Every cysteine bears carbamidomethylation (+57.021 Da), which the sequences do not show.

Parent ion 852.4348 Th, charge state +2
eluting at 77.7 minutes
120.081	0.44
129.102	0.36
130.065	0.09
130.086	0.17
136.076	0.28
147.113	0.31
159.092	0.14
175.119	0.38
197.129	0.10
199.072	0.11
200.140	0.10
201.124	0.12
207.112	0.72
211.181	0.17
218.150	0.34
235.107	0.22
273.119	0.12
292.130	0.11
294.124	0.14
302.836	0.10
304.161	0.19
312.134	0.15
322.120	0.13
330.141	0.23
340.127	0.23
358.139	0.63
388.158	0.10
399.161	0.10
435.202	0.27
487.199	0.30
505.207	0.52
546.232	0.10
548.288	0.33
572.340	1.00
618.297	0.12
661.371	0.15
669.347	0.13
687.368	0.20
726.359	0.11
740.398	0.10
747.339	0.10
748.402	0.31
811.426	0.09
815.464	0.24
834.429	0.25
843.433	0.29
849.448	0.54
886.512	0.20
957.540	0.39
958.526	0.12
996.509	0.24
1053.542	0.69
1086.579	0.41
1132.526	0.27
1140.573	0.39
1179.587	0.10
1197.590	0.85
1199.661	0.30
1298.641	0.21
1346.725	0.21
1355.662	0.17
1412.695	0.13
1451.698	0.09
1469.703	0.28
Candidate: [+42.0106]-EWFLEAAKDPSAVAK
Conf.: 85%
Formula: C79H118N18O24; Cleavages seen: 10 of 14; Measured neutral mass: 1702.855 Da; Stretches of unproven order: E1-W2, P10-V13
What each peak is:
147.113: y1
218.150: y2
572.340: y6
687.368: y7
815.464: y8
886.512: y9
957.540: y10
1086.579: y11
1199.661: y12
1346.725: y13
358.139: b2
505.207: b3
618.297: b4
747.339: b5
1132.526: b9
129.102: y1-H2O
130.086: y1-NH3
200.140: y2-H2O
201.124: y2-NH3
669.347: y7-H2O
340.127: b2-H2O
487.199: b3-H2O
1469.703: b13-NH3
330.141: a2
843.433: precursor-H2O^2
120.081: Imm-F
159.092: Imm-W

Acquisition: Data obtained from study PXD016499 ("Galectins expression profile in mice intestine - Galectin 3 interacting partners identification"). Source species: Mus musculus. The study asks whether glycolipid- and galectin-driven (GL-Lect) endocytosis operates in mouse intestinal enterocytes. Galectins in jejunum enterocyte lysates were enriched with lactose beads and identified by MS. His-tagged galectin-3 bound to jejunum (versus PBS alone) was pulled down with Ni-NTA to identify its binding partners. The protease here was trypsin. Fragmentation mode: HCD.